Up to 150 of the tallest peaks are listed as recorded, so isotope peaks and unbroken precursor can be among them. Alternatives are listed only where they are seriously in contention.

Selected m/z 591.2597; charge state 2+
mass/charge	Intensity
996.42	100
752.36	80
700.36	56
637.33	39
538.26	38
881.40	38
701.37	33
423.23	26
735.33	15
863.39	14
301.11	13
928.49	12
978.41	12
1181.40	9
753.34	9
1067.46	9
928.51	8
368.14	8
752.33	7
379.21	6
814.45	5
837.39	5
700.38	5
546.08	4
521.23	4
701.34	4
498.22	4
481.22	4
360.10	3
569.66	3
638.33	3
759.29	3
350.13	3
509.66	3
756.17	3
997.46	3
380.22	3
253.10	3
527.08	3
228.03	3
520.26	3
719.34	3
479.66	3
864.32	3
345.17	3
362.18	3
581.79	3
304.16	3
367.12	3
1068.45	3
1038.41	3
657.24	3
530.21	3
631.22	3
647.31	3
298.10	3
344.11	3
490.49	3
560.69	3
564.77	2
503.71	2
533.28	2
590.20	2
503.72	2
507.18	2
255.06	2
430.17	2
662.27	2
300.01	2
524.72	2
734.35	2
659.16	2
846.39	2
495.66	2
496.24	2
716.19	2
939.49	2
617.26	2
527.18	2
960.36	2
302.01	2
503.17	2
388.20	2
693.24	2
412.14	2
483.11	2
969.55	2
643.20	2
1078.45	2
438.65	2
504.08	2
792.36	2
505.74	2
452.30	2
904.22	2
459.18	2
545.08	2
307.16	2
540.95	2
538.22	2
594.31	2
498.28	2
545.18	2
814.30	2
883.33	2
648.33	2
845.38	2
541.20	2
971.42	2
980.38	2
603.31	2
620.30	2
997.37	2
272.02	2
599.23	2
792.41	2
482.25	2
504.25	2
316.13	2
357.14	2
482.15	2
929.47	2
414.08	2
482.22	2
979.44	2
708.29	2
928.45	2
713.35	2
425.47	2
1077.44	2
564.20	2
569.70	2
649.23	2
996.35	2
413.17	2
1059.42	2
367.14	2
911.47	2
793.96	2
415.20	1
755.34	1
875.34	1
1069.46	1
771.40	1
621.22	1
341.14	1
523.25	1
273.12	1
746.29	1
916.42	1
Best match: (cam)-GADEDVDTFR
ID confidence: 0.85
Competing matches: other - 0.15
PTMs: carbamidomethylation on the N-terminus
Theoretical neutral mass: 1180.4996 Da
Error: +4.4 ppm
Share of listed intensity explained: 50%
Cleavages seen: 7 of 9
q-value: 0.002
Order not shown by the fragments: T8-R10
Fragment annotation: 423.23 -> y3 | 538.26 -> y4 | 637.33 -> y5 | 752.36 -> y6 | 881.40 -> y7 | 996.42 -> y8 | 1067.46 -> y9 | 301.11 -> b3 | 545.18 -> b5 | 759.29 -> b7 | 520.26 -> y4-H2O | 521.23 -> y4-NH3 | 620.30 -> y5-NH3 | 734.35 -> y6-H2O | 735.33 -> y6-NH3 | 863.39 -> y7-H2O | 978.41 -> y8-H2O | 412.14 -> b4-H2O | 527.18 -> b5-H2O | 273.12 -> a3 | 360.10 -> int. DED | 638.33 -> y5 M+1

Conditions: The biological material was derived from Mus musculus. Recorded for this sample: method: nanoLC-MS/MS, timsTOF Pro. The sample was digested using trypsin.